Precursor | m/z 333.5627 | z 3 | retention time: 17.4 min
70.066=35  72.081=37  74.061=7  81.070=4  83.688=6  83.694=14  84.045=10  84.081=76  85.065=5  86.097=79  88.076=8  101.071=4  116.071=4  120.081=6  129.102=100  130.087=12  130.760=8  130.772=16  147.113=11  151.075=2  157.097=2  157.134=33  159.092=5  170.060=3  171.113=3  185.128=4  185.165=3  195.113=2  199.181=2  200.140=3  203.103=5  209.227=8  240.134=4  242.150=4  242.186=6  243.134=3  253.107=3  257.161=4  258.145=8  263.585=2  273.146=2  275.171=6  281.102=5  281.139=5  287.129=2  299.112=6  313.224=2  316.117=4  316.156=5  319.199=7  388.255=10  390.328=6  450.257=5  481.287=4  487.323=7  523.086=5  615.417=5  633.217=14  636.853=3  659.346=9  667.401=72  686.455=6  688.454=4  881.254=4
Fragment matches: 72.081 (V immonium) | 74.061 (y1²⁺) | 84.045 (Q-NH3 immonium) | 84.081 (K-NH3 immonium) | 86.097 (L/I immonium) | 101.071 (Q immonium) | 129.102 (y1-H2O) | 130.087 (y1-NH3) | 147.113 (y1) | 157.134 (a2) | 185.128 (b2) | 257.161 (y2-H2O) | 258.145 (y2-NH3) | 275.171 (y2) | 313.224 (b3) | 388.255 (y3) | 487.323 (y4) | 615.417 (y5) | 686.455 (y6)
Best hit: ALKAKVIQK (prob. 99%)
Formula: C46H87N13O11
Calculated monoisotopic mass: 997.6648 Da
Cleavages seen: 7 of 8
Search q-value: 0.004
From protein: Trinucleotide repeat-containing gene 18 protein (TNRC18, O15417)
Residues: 1003-1011
Species: Homo sapiens
Residues the ladder does not order: A1-L2

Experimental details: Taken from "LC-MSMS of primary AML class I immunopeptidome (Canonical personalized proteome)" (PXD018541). Sample source (organism): Homo sapiens. Recorded for this sample: material: leukemic blasts; clinical group: acute myeloid leukemia; extract: MHC class I peptides. No digest: the peptides were measured without adding a protease. Spectra were acquired on Q Exactive HF.